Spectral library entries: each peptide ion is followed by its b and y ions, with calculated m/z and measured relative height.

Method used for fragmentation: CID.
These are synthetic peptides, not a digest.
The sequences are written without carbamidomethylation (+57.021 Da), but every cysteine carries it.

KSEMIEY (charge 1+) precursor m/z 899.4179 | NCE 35
```
(311.1237, 2) "y2"
(345.1768, 5) "b3"
(424.2078, 2) "y3"
(476.2173, 14) "b4"
(555.2483, 3) "y4"
(589.3014, 90) "b5"
(684.2909, 2) "y5"
(718.3440, 100) "b6"
(771.3229, 3) "y6"
```

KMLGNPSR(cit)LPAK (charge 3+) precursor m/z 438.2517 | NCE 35
```
(130.5750, 1) "b2++"
(147.1128, 2) "y1"
(214.6470, 2) "y4++"
(260.1427, 2) "b2"
(272.6492, 2) "b5++"
(293.1896, 3) "y5++"
(315.2027, 24) "y3"
(321.1756, 3) "b6++"
(364.6916, 36) "b7++"
(373.2268, 6) "b3"
(385.2320, 100) "y7++"
(428.2867, 25) "y4"
(430.2483, 5) "b4"
(443.2342, 1) "b8++"
(470.7642, 4) "y9++"
(499.7762, 12) "b9++"
(527.3062, 28) "y10++"
(544.2912, 33) "b5"
(548.3026, 1) "b10++"
(583.8212, 24) "b11++"
(585.3719, 40) "y5"
(592.8264, 21) "y11++"
(672.4039, 5) "y6"
(728.3760, 3) "b7"
(769.4567, 3) "y7"
```

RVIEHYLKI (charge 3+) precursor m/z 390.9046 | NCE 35
```
(132.1019, 13) "y1"
(249.6554, 2) "b4++"
(256.1768, 3) "b2"
(260.1969, 14) "y2"
(268.6758, 2) "y4++"
(318.1848, 100) "b5++"
(337.2052, 25) "y5++"
(369.2609, 23) "b3"
(373.2809, 31) "y3"
(399.7165, 42) "b6++"
(401.7265, 4) "y6++"
(456.2585, 40) "b7++"
(498.3035, 62) "b4"
(507.8028, 1) "y8++"
(520.3060, 59) "b8++"
(536.3442, 43) "y4"
(635.3624, 21) "b5"
(673.4032, 4) "y5"
(798.4257, 10) "b6"
(911.5098, 15) "b7"
```

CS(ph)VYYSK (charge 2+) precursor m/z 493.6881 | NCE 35
```
(147.1128, 7) "y1"
(234.1448, 57) "y2"
(280.6394, 3) "y4++"
(328.0363, 12) "b2"
(330.1736, 11) "y5++"
(397.2082, 92) "y3"
(413.6728, 9) "y6++"
(427.1047, 34) "b3"
(560.2715, 100) "y4"
(590.1680, 24) "b4"
(659.3399, 37) "y5"
(753.2314, 3) "b5"
(826.3383, 3) "y6"
(840.2634, 8) "b6"
```

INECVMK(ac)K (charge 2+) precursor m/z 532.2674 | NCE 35
```
(228.1343, 25) "b2"
(317.2183, 20) "y2"
(354.1826, 1) "y5++"
(357.1768, 25) "b3"
(418.7039, 6) "y6++"
(448.2588, 43) "y3"
(459.2146, 2) "b7++"
(475.7253, 27) "y7++"
(517.2075, 6) "b4"
(547.3272, 18) "y4"
(616.2759, 14) "b5"
(707.3579, 43) "y5"
(747.3164, 6) "b6"
(836.4005, 100) "y6"
(917.4219, 31) "b7"
(950.4434, 23) "y7"
```

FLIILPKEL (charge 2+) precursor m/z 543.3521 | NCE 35
```
(261.1445, 89) "y2"
(374.2438, 63) "b3"
(389.2395, 7) "y3"
(413.2835, 21) "b7++"
(477.8048, 8) "b8++"
(486.2922, 100) "y4"
(487.3279, 80) "b4"
(599.3763, 71) "y5"
(600.4119, 93) "b5"
(697.4647, 3) "b6"
(712.4603, 91) "y6"
(825.5597, 98) "b7"
(938.6285, 4) "y8"
(954.6023, 12) "b8"
```

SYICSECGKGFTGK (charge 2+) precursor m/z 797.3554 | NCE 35
```
(251.1026, 15) "b2"
(305.1819, 14) "y3"
(347.6978, 1) "y7++"
(364.1867, 11) "b3"
(427.7131, 1) "y8++"
(452.2504, 7) "y4"
(492.2344, 1) "y9++"
(509.2718, 42) "y5"
(524.2173, 5) "b4"
(535.7504, 2) "y10++"
(571.7339, 2) "b10++"
(611.2494, 3) "b5"
(615.7657, 59) "y11++"
(637.3668, 8) "y6"
(672.3077, 100) "y12++"
(694.3882, 27) "y7"
(695.7919, 12) "b12++"
(724.3027, 4) "b13++"
(740.2920, 8) "b6"
(753.8394, 14) "y13++"
(854.4189, 39) "y8"
(900.3226, 5) "b7"
(957.3441, 3) "b8"
(983.4615, 20) "y9"
(1070.4935, 66) "y10"
(1085.4391, 10) "b9"
(1142.4604, 8) "b10"
(1230.5242, 53) "y11"
(1289.5289, 17) "b11"
(1343.6083, 11) "y12"
(1390.5767, 11) "b12"
(1447.5980, 5) "b13"
```